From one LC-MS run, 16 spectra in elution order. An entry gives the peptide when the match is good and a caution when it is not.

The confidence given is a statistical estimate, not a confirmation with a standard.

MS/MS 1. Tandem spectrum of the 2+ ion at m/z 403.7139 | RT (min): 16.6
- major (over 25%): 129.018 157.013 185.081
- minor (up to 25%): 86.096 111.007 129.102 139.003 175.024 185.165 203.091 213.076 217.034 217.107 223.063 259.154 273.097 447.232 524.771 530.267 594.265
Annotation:
y4 447.23
y5 594.27
y5-CH4SO 530.27
a2 185.17
L/I immonium 86.10
Putative peptide: LVM[Oxidation]ASNR
ID confidence: 0.90
Competing matches: nothing close

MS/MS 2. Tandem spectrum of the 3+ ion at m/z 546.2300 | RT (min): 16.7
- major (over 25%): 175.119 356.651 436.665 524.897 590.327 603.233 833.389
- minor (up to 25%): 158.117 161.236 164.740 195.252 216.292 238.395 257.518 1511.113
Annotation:
y1 175.12
y5 590.33
b6 603.23
y7-CH4SO 833.39
precursor-CH4SO+++ 524.90
Putative peptide: RGDC[Carbamidomethyl]GGHC[Carbamidomethyl]M[Oxidation]TNISR
ID confidence: 0.60
Competing matches: nothing close

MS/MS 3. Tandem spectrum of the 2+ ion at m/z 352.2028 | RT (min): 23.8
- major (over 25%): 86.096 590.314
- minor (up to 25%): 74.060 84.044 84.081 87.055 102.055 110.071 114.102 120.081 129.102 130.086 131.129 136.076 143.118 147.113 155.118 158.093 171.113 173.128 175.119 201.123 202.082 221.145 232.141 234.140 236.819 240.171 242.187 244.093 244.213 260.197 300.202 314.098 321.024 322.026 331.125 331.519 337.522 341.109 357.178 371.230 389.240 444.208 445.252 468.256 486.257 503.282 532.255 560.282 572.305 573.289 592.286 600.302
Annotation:
y1 147.11
y5 503.28
y6 590.31
b2 201.12
b5 486.26
y1-H2O 129.10
y1-NH3 130.09
y6-H2O 572.31
y6-NH3 573.29
a2 173.13
internal GVEA 357.18
E-H2O immonium 84.04
K-NH3 immonium 84.08
L/I immonium 86.10
E immonium 102.06
Putative peptide: LSGVEAK
ID confidence: 0.55
Competing matches: GSGLELK - 0.10
More than one peptide fits the precursor and some of the fragments.

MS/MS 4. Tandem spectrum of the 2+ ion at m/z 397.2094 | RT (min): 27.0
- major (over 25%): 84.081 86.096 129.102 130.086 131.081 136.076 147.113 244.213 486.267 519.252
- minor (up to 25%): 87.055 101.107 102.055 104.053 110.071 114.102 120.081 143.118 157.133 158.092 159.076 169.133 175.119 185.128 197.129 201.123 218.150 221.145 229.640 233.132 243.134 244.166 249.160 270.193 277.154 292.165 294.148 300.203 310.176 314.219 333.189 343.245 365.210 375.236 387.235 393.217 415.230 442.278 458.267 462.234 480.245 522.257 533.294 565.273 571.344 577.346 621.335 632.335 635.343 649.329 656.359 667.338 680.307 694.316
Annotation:
y1 147.11
y2 294.15
y3 393.22
y4 522.26
y5 635.34
b2 159.08
y1-H2O 129.10
y1-NH3 130.09
y5-CH4SO 571.34
a2 131.08
a3 244.17
precursor-CH4SO++ 365.21
K-NH3 immonium 84.08
L/I immonium 86.10
K immonium 101.11
E immonium 102.06
M immonium 104.05
Putative peptide: SALEVM[Oxidation]K
ID confidence: 0.75
Competing matches: IASDIM[Oxidation]K - 0.05
More than one peptide fits the precursor and some of the fragments.
Probably co-isolated: YLGESAR (2+), giving y1 175.12, b2 277.15, y3 333.19, y4 462.23, y5 519.25, y6 632.34

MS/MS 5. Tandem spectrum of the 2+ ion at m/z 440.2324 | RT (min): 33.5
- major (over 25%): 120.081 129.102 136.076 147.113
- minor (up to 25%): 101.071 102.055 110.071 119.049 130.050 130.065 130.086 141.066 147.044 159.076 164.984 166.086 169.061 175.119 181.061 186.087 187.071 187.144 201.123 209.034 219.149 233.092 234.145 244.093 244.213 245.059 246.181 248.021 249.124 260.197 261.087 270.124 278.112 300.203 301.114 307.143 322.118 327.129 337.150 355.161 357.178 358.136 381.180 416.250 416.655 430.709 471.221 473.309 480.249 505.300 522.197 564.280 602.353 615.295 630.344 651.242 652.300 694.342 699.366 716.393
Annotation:
y1 147.11
y2 246.18
y4 473.31
y5 602.35
y6 716.39
b2 278.11
y1-H2O 129.10
y1-NH3 130.09
y6-NH3 699.37
b2-NH3 261.09
internal ENL 357.18
internal NEN 358.14
internal NENL 471.22
E immonium 102.06
Y immonium 136.08
Putative peptide: YNENLVK
ID confidence: 0.80
Competing matches: nothing close

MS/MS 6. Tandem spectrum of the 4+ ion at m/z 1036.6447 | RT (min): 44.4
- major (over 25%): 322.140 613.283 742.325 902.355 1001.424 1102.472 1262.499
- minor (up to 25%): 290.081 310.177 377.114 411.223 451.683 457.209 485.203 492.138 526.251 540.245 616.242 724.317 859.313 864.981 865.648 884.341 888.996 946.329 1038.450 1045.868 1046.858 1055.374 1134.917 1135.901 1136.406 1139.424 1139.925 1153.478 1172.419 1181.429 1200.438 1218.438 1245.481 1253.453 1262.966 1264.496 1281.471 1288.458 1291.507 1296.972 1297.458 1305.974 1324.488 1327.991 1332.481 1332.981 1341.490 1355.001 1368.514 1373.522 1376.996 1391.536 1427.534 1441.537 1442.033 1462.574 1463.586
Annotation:
y2 310.18
y3 411.22
y4 526.25
y5 613.28
y6 742.33
y7 902.36
y7++ 451.68
y8 1001.42
y9 1102.47
y10 1262.50
y11 1391.54
y12 1462.57
b3 322.14
b4 485.20
b5 616.24
b11 1291.51
b22++ 1305.97
b23++ 1341.49
b25++ 1441.54
y6-H2O 724.32
y7-H2O 884.34
y10-NH3 1245.48
y11-H2O 1373.52
b21-H2O++ 1253.45
b22-H2O++ 1296.97
b22-NH3++ 1297.46
b23-H2O++ 1332.48
b23-NH3++ 1332.98
a4 457.21
internal EC[Carbamidomethyl] 290.08
internal C[Carbamidomethyl]SE 377.11
internal C[Carbamidomethyl]ESD 492.14
b25++ M+1 1442.03
y12 M+1 1463.59
Putative peptide: TGYYMSNGEC[Carbamidomethyl]KPC[Carbamidomethyl]TNHC[Carbamidomethyl]SEC[Carbamidomethyl]SSAAEC[Carbamidomethyl]TVC[Carbamidomethyl]ESDTYK
ID confidence: 0.90
Competing matches: nothing close

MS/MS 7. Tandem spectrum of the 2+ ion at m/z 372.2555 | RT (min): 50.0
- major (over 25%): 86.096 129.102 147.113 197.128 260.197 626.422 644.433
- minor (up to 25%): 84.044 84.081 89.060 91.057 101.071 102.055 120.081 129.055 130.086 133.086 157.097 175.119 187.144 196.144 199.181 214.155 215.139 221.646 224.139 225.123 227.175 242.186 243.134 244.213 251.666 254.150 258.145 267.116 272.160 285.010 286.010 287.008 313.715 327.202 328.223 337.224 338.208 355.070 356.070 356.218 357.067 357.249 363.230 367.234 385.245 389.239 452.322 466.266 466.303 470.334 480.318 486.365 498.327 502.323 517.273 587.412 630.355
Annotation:
y1 147.11
y2 260.20
y4 486.37
y5 587.41
y6 644.43
b2 157.10
b3 258.15
y1-NH3 130.09
y2-H2O 242.19
y6-H2O 626.42
y6-H2O++ 313.72
b5-H2O 466.30
a2 129.10
internal TL-CO 187.14
internal TL-H2O 197.13
internal LL-CO 199.18
internal TL 215.14
internal LL 227.18
internal GTL-H2O 254.15
internal GTL 272.16
internal TLL 328.22
internal GTLL 385.25
K-NH3 immonium 84.08
L/I immonium 86.10
Putative peptide: VGTLLLK
ID confidence: 0.80
Competing matches: nothing close

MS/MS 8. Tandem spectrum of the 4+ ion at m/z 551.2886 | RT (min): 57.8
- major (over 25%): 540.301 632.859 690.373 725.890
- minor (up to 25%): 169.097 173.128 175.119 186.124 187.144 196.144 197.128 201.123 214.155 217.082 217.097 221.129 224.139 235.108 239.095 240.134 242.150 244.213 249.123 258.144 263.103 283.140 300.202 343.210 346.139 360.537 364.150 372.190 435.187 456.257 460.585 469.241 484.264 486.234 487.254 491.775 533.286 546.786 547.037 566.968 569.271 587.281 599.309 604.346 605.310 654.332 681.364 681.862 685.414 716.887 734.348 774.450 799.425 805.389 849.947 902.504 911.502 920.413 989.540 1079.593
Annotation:
y1 175.12
y6 685.41
y6++ 343.21
y8 911.50
y8++ 456.26
y9++ 491.78
y10 1079.59
y10++ 540.30
y10+++ 360.54
y11++ 604.35
y12++ 632.86
b2 242.15
y13-NH3++ 681.36
y14-NH3++ 716.89
b2-H2O 224.14
b3-NH3 372.19
b4-H2O 486.23
b5-H2O 587.28
b6-H2O 734.35
b7-H2O 805.39
b8-NH3 920.41
a2 214.16
precursor-NH3++++ 546.79
internal PA 169.10
internal SL-CO 173.13
internal GK 186.12
internal SL 201.12
internal DT 217.08
internal TF-CO 221.13
internal FD-CO 235.11
internal SLG-H2O 240.13
internal TF 249.12
internal SLG 258.14
internal FD 263.10
internal FDT-H2O 346.14
internal FDT 364.15
internal DTFA 435.19
precursor-NH3++++ M+1 547.04
y13-NH3++ M+1 681.86
Putative peptide: QLFDTFANGKPAPESLGRPR as its M+1 isotope
ID confidence: 0.90
Competing matches: nothing close

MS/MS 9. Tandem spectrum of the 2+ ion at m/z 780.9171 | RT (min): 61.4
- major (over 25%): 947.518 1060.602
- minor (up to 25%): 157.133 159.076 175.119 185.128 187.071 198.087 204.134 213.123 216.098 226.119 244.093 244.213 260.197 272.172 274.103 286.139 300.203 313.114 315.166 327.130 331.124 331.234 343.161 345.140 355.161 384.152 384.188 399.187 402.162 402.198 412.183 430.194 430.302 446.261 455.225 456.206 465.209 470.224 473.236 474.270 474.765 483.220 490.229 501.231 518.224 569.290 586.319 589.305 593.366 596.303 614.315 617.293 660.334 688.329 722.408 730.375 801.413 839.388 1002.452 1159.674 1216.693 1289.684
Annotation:
y2 260.20
y3 331.23
y4 430.30
y5 593.37
y6 722.41
y8 947.52
y9 1060.60
y10 1159.67
y11 1216.69
b2 159.08
b3 216.10
b4 345.14
b5 402.16
b6 501.23
b7 614.32
b3-H2O 198.09
b4-H2O 327.13
b5-H2O 384.15
b6-H2O 483.22
b7-H2O 596.30
a6 473.24
a7 586.32
internal AI-CO 157.13
internal AI 185.13
internal GE 187.07
internal PQ 226.12
internal GEG 244.09
internal SGE 274.10
internal EGV 286.14
internal SGEG 331.12
internal GEGV 343.16
internal PQE 355.16
internal PQEY 518.22
internal PQEYV 617.29
internal PQEYVA 688.33
Putative peptide: ASGEGVIPQEYVAIK
ID confidence: 0.99
Competing matches: nothing close

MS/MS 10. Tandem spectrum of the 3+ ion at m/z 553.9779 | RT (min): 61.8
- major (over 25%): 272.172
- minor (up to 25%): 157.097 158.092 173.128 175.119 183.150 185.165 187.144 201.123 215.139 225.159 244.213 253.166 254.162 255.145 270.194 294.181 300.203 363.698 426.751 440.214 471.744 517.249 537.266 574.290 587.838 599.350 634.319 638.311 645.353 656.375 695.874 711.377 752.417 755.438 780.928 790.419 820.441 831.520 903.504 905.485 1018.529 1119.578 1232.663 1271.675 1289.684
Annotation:
y1 175.12
y2 272.17
y6 711.38
y8 905.49
y10++ 587.84
y11 1289.68
y11++ 645.35
y12++ 695.87
y13++ 752.42
y14++ 780.93
b2 157.10
b7 755.44
b8++ 426.75
y1-NH3 158.09
y2-H2O 254.16
y2-NH3 255.15
y7-H2O 790.42
y11-H2O 1271.68
internal LT-CO 187.14
internal LT 215.14
internal IR 270.19
internal PLND 440.21
internal PPLND 537.27
internal PPPLND 634.32
Putative peptide: VGLTDIRPPPLNDPR
ID confidence: 0.99
Competing matches: nothing close

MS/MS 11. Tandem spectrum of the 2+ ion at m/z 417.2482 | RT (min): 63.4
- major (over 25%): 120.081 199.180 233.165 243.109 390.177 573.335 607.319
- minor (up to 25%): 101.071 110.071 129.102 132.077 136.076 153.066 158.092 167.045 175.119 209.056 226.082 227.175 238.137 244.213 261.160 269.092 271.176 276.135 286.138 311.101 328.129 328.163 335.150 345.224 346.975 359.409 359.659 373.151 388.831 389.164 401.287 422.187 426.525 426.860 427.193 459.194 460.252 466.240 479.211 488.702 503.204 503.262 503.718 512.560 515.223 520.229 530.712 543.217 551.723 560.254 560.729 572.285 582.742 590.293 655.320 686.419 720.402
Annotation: none
Putative peptide: no peptide assigned

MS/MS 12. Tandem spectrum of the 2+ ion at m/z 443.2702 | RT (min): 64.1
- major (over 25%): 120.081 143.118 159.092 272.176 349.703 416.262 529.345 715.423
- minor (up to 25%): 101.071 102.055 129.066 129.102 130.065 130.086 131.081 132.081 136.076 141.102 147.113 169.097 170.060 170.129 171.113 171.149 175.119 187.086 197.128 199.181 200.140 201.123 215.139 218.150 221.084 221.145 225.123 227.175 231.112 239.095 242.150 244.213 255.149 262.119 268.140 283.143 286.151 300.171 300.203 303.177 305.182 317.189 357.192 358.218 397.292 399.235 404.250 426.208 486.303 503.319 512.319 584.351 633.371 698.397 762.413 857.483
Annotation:
y1 175.12
y2 303.18
y3 416.26
y4 529.35
y5 715.42
y5++ 358.22
b2 171.11
b3 357.19
y2-NH3 286.15
y3-NH3 399.24
y4-NH3 512.32
y5-NH3 698.40
y5-NH3++ 349.70
a2 143.12
internal II-CO 199.18
internal II 227.18
internal IQ 242.15
internal IW-CO 272.18
internal IW 300.17
Q immonium 101.07
W immonium 159.09
Putative peptide: GIWIIQR
ID confidence: 0.99
Competing matches: nothing close

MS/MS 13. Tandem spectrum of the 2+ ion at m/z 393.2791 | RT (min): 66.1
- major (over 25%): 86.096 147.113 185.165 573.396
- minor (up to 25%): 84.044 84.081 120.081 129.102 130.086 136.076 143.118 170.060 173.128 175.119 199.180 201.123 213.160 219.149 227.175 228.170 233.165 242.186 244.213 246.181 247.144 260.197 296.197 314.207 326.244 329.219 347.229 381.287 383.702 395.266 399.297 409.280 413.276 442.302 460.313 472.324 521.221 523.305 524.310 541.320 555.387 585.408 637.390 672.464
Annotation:
y1 147.11
y2 260.20
y3 347.23
y4 460.31
y5 573.40
y6 672.46
b2 213.16
b3 326.24
y1-H2O 129.10
y1-NH3 130.09
y2-H2O 242.19
y3-H2O 329.22
y4-H2O 442.30
y5-H2O 555.39
a2 185.17
internal LS-CO 173.13
internal LL-CO 199.18
internal LS 201.12
internal LL 227.18
internal LLS-H2O 296.20
internal LLS 314.21
internal VLLS 413.28
K-NH3 immonium 84.08
L/I immonium 86.10
Putative peptide: LVLLSLK
ID confidence: 0.95
Competing matches: nothing close

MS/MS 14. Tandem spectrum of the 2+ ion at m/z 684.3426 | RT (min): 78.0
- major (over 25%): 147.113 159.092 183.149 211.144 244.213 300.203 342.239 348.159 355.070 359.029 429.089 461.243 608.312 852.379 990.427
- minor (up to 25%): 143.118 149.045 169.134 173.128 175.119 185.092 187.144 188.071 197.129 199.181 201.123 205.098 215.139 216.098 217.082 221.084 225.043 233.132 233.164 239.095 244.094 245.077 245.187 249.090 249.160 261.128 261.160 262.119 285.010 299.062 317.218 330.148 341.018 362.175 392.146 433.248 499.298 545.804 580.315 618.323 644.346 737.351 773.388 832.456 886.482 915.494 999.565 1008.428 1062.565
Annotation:
y2 245.19
y3 342.24
b2 201.12
b3 348.16
b4 461.24
b5 608.31
b6 737.35
b7 852.38
b3-H2O 330.15
b9-H2O 1008.43
a2 173.13
a4 433.25
a5 580.32
internal TM[Oxidation]I 362.18
internal FED 392.15
Putative peptide: VTM[Oxidation]IFEDSSPIL
ID confidence: 0.99
Competing matches: nothing close

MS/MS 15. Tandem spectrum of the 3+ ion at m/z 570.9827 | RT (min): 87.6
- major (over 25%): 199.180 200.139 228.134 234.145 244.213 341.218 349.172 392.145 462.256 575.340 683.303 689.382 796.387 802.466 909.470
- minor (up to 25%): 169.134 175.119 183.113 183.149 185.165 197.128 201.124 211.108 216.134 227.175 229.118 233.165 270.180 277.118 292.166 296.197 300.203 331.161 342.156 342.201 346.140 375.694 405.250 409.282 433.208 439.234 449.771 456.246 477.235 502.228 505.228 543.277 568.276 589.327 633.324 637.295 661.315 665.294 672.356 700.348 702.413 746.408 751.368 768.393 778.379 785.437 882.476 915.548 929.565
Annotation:
y2 234.15
y3 349.17
y4 462.26
y5 575.34
y6 689.38
y7 802.47
y8 915.55
b2 292.17
b3 439.23
b4 568.28
b5 683.30
b5++ 342.16
b6 796.39
b7 909.47
y2-H2O 216.13
y3-H2O 331.16
y6-NH3 672.36
y7-NH3 785.44
b5-H2O 665.29
b6-H2O 778.38
a6 768.39
internal II-CO 199.18
internal IN-CO 200.14
internal DI-CO 201.12
internal II 227.18
internal IN 228.13
internal DI 229.12
internal FE 277.12
internal IIN 341.22
internal DII 342.20
internal FED 392.15
internal NLID 456.25
internal FEDI 505.23
Putative peptide: YKFEDIIINLIDSK
ID confidence: 0.99
Competing matches: nothing close

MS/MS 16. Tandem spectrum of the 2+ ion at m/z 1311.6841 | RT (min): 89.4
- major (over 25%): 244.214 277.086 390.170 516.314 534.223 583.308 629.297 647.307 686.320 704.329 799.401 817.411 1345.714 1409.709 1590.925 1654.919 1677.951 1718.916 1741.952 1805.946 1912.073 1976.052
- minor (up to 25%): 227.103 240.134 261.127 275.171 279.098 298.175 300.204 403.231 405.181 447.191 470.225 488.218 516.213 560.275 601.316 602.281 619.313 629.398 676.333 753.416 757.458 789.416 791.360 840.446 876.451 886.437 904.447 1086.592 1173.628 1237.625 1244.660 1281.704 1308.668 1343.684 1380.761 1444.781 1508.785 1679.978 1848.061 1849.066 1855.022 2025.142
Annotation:
y11 1308.67
y13 1508.79
y15 1718.92
b7 791.36
b8 904.45
b8-H2O 886.44
Putative peptide: MTTNITEIIPLSESNQLIIYSNK
ID confidence: 0.30
Competing matches: nothing close

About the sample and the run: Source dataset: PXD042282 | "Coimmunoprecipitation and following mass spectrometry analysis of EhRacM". Species of origin: Entamoeba histolytica HM-1:IMSS. Sample details: strain: HM-1:IMSS; material: trophozoites; genotype: empty vector (pEhEx-HA mock); treatment: DSP crosslinking; medium: BIS medium; extract: anti-HA co-immunoprecipitation eluate. Enzyme: trypsin. What were the spectra measured on? Orbitrap Fusion Lumos.